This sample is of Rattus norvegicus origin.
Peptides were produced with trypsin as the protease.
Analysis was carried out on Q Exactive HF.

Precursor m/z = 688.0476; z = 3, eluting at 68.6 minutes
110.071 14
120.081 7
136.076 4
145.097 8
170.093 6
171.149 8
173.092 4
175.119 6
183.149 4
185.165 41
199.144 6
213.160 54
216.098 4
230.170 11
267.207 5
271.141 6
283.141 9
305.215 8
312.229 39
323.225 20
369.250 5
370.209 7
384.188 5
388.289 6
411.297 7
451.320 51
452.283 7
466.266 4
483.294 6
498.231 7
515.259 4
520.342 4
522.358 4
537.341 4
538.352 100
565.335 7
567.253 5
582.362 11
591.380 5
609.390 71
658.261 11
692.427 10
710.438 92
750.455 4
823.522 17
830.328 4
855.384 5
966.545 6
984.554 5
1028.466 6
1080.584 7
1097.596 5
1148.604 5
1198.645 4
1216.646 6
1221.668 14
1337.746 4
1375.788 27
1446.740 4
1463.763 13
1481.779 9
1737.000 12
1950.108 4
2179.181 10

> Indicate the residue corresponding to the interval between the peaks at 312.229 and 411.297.
The gap amounts to 99.068; the matching residue is valine (V) at residue mass 99.068.

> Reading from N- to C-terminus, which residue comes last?
The residue is lysine (K).

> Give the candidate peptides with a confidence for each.
VIVVGNPANTNC(cam)LTASK(tmtpro) 99%

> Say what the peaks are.
538.35	y_2
710.44	y_4
609.39	y_3
213.16	b_2
451.32	y_1
185.17	a_2
312.23	b_3
823.52	y_5
1463.76	y_11-NH3
658.26	int. PANTNC(cam)
582.36	b_6
692.43	y_4-H2O
283.14	int. NPA
145.10	int. TA-CO
171.15	int. VV-CO
305.22	tag ion
498.23	int. PANTN
565.34	b_6-NH3
370.21	int. VVGN
411.30	b_4
199.14	int. VV
271.14	int. VGN
591.38	y_3-H2O
1097.60	y_7
369.25	int. IVVG
384.19	int. PANT
173.09	int. TA
216.10	int. NT
750.46	b_8
520.34	y_2-H2O
1198.65	y_8

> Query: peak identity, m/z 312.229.
m/z 312.229 is labelled b_3, which refers to the first 3 residues (VIV), charge 1+.